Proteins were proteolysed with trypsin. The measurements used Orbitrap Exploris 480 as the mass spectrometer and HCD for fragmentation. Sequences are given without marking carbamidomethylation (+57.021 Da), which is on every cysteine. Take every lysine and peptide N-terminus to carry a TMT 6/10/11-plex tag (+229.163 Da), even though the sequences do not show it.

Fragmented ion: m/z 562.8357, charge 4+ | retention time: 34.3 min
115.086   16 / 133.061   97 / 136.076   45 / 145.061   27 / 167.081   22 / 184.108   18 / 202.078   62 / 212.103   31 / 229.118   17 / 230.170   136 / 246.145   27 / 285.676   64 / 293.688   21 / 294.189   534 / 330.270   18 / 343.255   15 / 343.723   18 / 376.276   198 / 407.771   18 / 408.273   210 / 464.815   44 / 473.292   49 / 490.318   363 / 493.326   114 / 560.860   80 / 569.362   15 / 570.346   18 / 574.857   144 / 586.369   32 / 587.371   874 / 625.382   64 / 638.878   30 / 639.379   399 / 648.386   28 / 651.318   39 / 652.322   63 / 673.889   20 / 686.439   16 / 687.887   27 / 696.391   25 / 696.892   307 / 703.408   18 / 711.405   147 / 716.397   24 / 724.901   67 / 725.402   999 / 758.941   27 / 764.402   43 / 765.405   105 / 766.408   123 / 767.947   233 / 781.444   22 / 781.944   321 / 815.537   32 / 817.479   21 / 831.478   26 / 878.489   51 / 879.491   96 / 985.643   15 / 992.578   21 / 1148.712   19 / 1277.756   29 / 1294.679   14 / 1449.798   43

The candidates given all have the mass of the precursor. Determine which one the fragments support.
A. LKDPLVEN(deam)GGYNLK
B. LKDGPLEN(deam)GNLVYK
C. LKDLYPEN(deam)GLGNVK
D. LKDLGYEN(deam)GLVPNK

Answer: D
Matching b and y ions: 4 for A, 4 for B, 5 for C and 21 for D.

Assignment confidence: 0.98
Peak assignments: imm Y at 136.076; int. PN-CO at 184.108; int. PN at 212.103; int. DL at 229.118; whole tag at 230.170; y3-NH3++ at 285.676; y3++ at 294.189; b1 at 343.255; y4++ at 343.723; y1 at 376.276; b3++ at 408.273; b4++ at 464.815; y2-NH3 at 473.292; y2 at 490.318; b5++ at 493.326; y3-H2O at 569.362; y3-NH3 at 570.346; b6++ at 574.857; y3 at 587.371; b7++ at 639.379; y4 at 686.439; b8-H2O++ at 687.887; b8++ at 696.892; b9-H2O++ at 716.397; b9++ at 725.402; b10++ at 781.944; b3 at 815.537; b11++ at 831.478; b5 at 985.643; b6 at 1148.712; b7 at 1277.756; b9 at 1449.798